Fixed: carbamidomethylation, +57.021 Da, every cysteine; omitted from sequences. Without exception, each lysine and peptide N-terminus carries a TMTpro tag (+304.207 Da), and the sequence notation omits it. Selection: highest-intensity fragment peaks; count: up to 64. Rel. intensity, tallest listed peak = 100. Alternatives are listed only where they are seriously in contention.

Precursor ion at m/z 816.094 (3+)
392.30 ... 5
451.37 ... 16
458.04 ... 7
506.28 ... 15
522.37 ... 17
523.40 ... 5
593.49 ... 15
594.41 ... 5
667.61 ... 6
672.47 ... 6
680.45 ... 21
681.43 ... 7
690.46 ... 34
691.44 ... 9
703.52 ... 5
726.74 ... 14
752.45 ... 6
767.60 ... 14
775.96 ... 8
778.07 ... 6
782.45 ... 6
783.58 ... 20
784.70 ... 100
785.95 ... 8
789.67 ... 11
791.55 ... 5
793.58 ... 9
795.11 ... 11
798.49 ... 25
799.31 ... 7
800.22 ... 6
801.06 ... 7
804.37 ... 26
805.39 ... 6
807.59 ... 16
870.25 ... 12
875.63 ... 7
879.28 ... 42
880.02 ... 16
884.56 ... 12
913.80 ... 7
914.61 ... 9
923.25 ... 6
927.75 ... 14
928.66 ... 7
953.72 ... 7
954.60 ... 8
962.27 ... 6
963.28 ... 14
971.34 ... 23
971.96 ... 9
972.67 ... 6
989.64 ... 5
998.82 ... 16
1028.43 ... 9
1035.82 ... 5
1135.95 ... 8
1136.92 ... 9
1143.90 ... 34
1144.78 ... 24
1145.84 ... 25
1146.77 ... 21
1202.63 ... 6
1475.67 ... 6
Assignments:
451.37	y1 +K
522.37	y2 +A
593.49	y3 +A
680.45	y4 +S
914.61	y6 +PH
458.04	y6 2+
1145.84	y9 +SSG
1202.63	y10 +G
667.61	y11 2+ +M
879.28	y16 2+
971.34	y18 2+ +PS
1028.43	y19 2+ +N
392.30	b1 +S
506.28	b2 +N
690.46	b4 +PS
884.56	b6 +PP
927.75	b17 2+
963.28	b18 2+ +A
998.82	b19 2+ +A
672.47	b4-H2O
989.64	b19-H2O 2+
523.40	y2 isotope
594.41	y3 isotope
681.43	y4 isotope
691.44	b4 isotope
1146.77	y9 isotope
Peptide call: SNPSPPSAAMGSSGPHSAAK
Confidence: 99%
Competing matches: none close
Theoretical neutral mass: 2445.2568 Da | Intensity explained: 43% | Protein: Nucleoporin 214 (Nup214, D4ACK1) | Species: Rattus norvegicus | Neutral mass: 2445.260 Da | Stretches of unproven order: P3-S4, S7-A9, S12-G14, P15-H16

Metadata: The sample was taken from Rattus norvegicus. Sample details: material: neurointermediate lobe of pituitary; strain: Sprague Dawley; fraction: 12. The digest was prepared with trypsin. Instrument used: Orbitrap Fusion Lumos. Fragmentation used: CID. MS2 resolution: low (0.5 m/z tolerance).